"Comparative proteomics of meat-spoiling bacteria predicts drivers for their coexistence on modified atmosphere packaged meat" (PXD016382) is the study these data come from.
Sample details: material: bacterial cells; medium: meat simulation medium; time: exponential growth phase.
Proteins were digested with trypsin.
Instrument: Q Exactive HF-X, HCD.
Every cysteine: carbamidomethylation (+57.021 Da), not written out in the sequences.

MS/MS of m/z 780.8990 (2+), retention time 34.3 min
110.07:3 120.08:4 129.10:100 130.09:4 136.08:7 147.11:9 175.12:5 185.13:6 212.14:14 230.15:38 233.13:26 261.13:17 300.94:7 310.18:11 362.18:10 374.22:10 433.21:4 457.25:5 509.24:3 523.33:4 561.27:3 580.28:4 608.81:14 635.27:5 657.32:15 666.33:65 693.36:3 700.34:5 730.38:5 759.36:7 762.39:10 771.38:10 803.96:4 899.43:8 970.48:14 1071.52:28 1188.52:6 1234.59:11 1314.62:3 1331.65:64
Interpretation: TKPYTAQANEFYK
Confidence in the match: 99%
Alternative assignments: none found
Modifications: none | Calculated monoisotopic mass: 1559.7620 Da | Error: +13.7 ppm | Explained intensity: 84% | Backbone bonds with an ion: 11 of 12 | Protein's organism: Carnobacterium divergens | Stretches of unproven order: N9-E10
Labelled peaks:
| m/z | ion |
|---|---|
| 147.11 | y1 |
| 310.18 | y2 |
| 457.25 | y3 |
| 700.34 | y5 |
| 771.38 | y6 |
| 899.43 | y7 |
| 970.48 | y8 |
| 1071.52 | y9 |
| 1234.59 | y10 |
| 1331.65 | y11 |
| 666.33 | y11^2 |
| 730.38 | y12^2 |
| 230.15 | b2 |
| 129.10 | y1-H2O |
| 130.09 | y1-NH3 |
| 1314.62 | y11-NH3 |
| 657.32 | y11-H2O^2 |
| 212.14 | b2-H2O |
| 233.13 | int PY-CO |
| 261.13 | int PY |
| 362.18 | int PYT |
| 433.21 | int PYTA |
| 561.27 | int PYTAQ |
| 120.08 | immonium F |
| 136.08 | immonium Y |